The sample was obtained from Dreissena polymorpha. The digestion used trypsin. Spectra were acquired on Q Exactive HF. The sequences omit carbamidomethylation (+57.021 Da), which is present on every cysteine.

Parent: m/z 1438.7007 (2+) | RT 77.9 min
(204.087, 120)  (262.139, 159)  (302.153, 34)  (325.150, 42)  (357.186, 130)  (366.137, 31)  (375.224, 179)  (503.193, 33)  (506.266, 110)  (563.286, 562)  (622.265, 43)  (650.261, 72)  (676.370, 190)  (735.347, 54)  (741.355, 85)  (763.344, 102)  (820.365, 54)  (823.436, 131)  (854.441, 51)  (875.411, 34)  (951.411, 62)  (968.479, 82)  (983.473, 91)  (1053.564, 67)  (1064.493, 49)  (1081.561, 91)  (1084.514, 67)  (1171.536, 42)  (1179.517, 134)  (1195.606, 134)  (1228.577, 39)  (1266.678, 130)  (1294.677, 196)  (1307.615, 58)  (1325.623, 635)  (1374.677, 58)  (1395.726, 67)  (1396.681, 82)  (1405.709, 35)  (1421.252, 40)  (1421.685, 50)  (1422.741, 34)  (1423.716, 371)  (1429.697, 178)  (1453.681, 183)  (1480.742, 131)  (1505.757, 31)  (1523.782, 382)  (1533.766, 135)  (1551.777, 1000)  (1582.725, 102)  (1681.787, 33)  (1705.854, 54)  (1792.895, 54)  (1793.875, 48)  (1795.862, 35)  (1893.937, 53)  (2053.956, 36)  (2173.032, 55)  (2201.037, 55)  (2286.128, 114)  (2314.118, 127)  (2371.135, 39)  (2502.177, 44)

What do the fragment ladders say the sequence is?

The neutral mass is 2875.387 Da for the 2+ precursor at m/z 1438.7007.

y-ion series, C-terminus onward, starting at 19.018 (water plus a proton):
y2 262.139: +243.121 = perhaps D + K, or R + S (order unknown)
y3 375.224: +113.085 = L/I
y4 506.266: +131.042 = M
y5 563.286: +57.020 = G
y6 676.370: +113.084 = L/I
y7 823.436: +147.066 = F
y8 983.473: +160.037 = C(+57.02)
y9 1084.514: +101.041 = T
y10 1171.536: +87.022 = S
y11 1228.577: +57.041 = G
y12 1325.623: +97.046 = P
y? 1453.681: +128.058 = perhaps Q, or A + G (order unknown)
y? 1582.725: +129.044 = E
y? 1681.787: +99.062 = V
Step from the final y ion to the whole peptide (MH+): 1194.61 = a gap, left open

The b series goes from the N-terminus, and its starting value is a proton (1.007):
b? 357.186: +356.179 = a gap, left open
b? 741.355: +384.169 = a gap, left open
b? 854.441: +113.086 = L/I
b? 968.479: +114.038 = N
b? 1081.561: +113.082 = L/I
b? 1195.606: +114.045 = N
b? 1294.677: +99.071 = V
b? 1423.716: +129.039 = E
b? 1480.742: +57.026 = G
b? 1551.777: +71.035 = A
b? 1705.854: +154.077 = perhaps G + P (order unknown)
b? 1792.895: +87.041 = S
b? 1893.937: +101.042 = T
b? 2053.956: +160.019 = C(+57.02)
b? 2201.037: +147.081 = F
b? 2314.118: +113.081 = L/I
b? 2371.135: +57.017 = G
b? 2502.177: +131.042 = M
Last b ion to whole peptide (MH+, less water): 356.21 = a gap, left open

These singly charged ions give only part of the sequence: [gap 356.179][gap 384.169]LNLNVEGAPGSTCFLGML[gap 243.121]. L is written for L/I.

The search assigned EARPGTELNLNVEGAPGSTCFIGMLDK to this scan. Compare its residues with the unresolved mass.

356.179: EAR, 356.181 by calculation
384.169: PGTE, 384.164 by calculation
243.121: DK, 243.122 by calculation
Peptide mass: 2875.384 Da (calculated).

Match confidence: confident
Ions assigned: 262.139 y2 | 375.224 y3 | 506.266 y4 | 563.286 y5 | 676.370 y6 | 823.436 y7 | 983.473 y8 | 1084.514 y9 | 1171.536 y10 | 1228.577 y11 | 1325.623 y12 | 1453.681 y14 | 1582.725 y15 | 1681.787 y16 | 357.186 b3 | 741.355 b7 | 854.441 b8 | 968.479 b9 | 1081.561 b10 | 1195.606 b11 | 1294.677 b12 | 1423.716 b13 | 1480.742 b14 | 1551.777 b15 | 1705.854 b17 | 1792.895 b18 | 1893.937 b19 | 2053.956 b20 | 2201.037 b21 | 2314.118 b22 | 2371.135 b23 | 2502.177 b24 | 1307.615 y12-H2O | 1405.709 b13-H2O | 1533.766 b15-H2O | 1053.564 a10 | 1266.678 a12 | 1395.726 a13 | 1523.782 a15 | 2173.032 a21 | 2286.128 a22 | 1429.697 precursor-H2O 2+ | 302.153 int IGM | 503.193 int PGSTC | 650.261 int PGSTCF